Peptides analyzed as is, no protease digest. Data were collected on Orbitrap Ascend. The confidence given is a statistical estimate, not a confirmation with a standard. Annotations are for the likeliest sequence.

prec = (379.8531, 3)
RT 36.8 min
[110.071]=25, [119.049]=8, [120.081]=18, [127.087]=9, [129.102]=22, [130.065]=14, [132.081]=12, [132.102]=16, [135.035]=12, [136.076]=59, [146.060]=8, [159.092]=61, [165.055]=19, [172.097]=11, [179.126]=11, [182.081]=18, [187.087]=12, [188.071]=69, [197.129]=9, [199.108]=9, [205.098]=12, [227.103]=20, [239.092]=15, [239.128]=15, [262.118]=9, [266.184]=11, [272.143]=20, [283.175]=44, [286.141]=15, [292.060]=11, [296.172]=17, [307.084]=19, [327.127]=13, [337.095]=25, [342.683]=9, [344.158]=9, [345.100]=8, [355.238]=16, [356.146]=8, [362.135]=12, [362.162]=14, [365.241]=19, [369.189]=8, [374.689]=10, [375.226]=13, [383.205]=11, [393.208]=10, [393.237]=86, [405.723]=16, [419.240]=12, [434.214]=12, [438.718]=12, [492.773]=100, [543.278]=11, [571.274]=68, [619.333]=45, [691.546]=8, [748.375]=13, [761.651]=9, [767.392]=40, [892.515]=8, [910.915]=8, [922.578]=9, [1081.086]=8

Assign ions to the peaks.
205.098 (y1 +W); 262.118 (y2 +G); 393.237 (b3 +RVH); 619.333 (b5 +PE); 748.375 (b6 +E); 374.689 (b6 2+); 438.718 (b7 2+ +Q); 187.087 (y1-H2O); 120.081 (b2-NH3 2+); 375.226 (b3-H2O); 365.241 (a3); 356.146 (PEE internal); 110.071 (Imm-H); 159.092 (Imm-W)

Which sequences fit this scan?
RVHPEEQGW (confident, 99%)

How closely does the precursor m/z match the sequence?
+1.0 ppm, based on a calculated m/z of 379.8527.